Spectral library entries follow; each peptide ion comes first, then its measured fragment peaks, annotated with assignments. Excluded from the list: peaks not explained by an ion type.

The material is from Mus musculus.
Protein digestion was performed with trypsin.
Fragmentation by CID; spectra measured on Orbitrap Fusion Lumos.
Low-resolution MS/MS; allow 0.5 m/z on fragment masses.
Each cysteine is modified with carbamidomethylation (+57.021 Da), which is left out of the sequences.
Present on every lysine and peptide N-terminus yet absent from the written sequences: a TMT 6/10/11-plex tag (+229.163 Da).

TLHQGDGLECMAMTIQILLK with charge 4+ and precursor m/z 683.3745
376.22	988	y1
377.21	189	y1 iso1
471.25	139	y2-H2O
489.31	915	y2
490.32	168	y2 iso1
584.32	145	y3-H2O
602.34	358	y3
603.36	165	y3 iso1
630.51	256	y9²⁺
736.45	82	b11²⁺
879.28	303	b14-NH3²⁺ or b14-H2O²⁺
1008.85	999	b16²⁺
1065.43	522	b17²⁺
1122.01	283	b18²⁺
Reliability: near certain, 99%

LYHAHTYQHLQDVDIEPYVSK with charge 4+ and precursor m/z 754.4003
343.21	51	b1
376.27	95	y1
377.28	15	y1 iso1
411.95	311	y5²⁺
463.31	216	y2
464.19	58	y2 iso1
562.33	132	y3
563.24	47	y3 iso1
651.17	129	b14³⁺
725.36	62	y4
731.99	999	b16³⁺
818.71	214	b18³⁺
822.41	241	y5
823.60	86	y5 iso1
851.80	267	b19³⁺
869.12	26	b12²⁺
880.65	94	b20³⁺
918.68	31	b13²⁺
951.42	26	y6
1032.88	172	b15²⁺
1097.49	894	b16²⁺
Reliability: near certain, 99%

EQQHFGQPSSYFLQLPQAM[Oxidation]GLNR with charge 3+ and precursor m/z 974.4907
451.83	34	y8²⁺
542.74	108	b7²⁺
606.31	19	y5
615.32	21	b3
634.92	32	b9²⁺
660.29	36	y6-NH3
677.25	29	y6
750.87	117	b11-H2O²⁺
752.22	60	b4
759.82	96	b11²⁺
805.49	24	y7
833.38	327	b12²⁺
890.04	403	b13²⁺
902.38	848	y8
903.35	164	y8 iso1
953.80	999	b14²⁺
956.34	89	b6
957.21	17	b6 iso1
1010.59	786	b15²⁺
1011.96	30	y18²⁺
1015.69	201	y9
1084.51	172	b7
1123.12	33	b17²⁺
1143.64	153	y10
1232.21	36	b19²⁺
1256.68	79	y11
1317.36	46	b21²⁺
1374.09	23	b22²⁺
1403.77	66	y12
1566.82	17	y13
1837.84	26	y16
1838.88	18	y16 iso1
Reliability: near certain, 99%

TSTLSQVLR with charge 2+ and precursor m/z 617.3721
271.13	64	y2-NH3
418.22	63	b2
491.28	75	a3
519.24	144	b3
584.24	71	y5-H2O
585.27	71	y5-NH3
602.20	438	y5
603.22	132	y5 iso1
608.35	999	parent-H2O²⁺
632.37	173	b4
697.32	38	y6-H2O
701.29	47	b5-H2O
715.45	85	y6
719.30	83	b5
816.33	114	y7
829.39	86	b6-H2O
847.35	416	b6
848.53	57	b6 iso1
903.41	370	y8
946.43	368	b7
1059.58	310	b8
Reliability: near certain, 99%

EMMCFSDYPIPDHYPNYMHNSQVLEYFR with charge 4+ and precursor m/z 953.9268
485.15	46	y3
614.29	22	y4
621.12	50	b3
727.24	55	y5
728.20	21	y5 iso1
771.10	387	y18³⁺
781.28	90	b4
782.45	51	b4 iso1
826.41	50	y6
840.89	118	y20³⁺
889.48	146	y21-H2O³⁺ or y21-NH3³⁺
895.50	999	y21³⁺
899.77	140	y14²⁺
981.07	72	y15²⁺
1041.39	80	y8
1049.51	63	y16²⁺
1112.42	46	b7-H2O
1130.47	456	b7
1131.42	234	b7 iso1
1155.62	415	y9 or y18²⁺
1212.54	101	y19²⁺
1260.91	322	b18²⁺ or y20²⁺
1293.46	181	b8
1294.43	140	b8 iso1
1503.67	61	b10
1797.82	22	y14
Reliability: near certain, 99%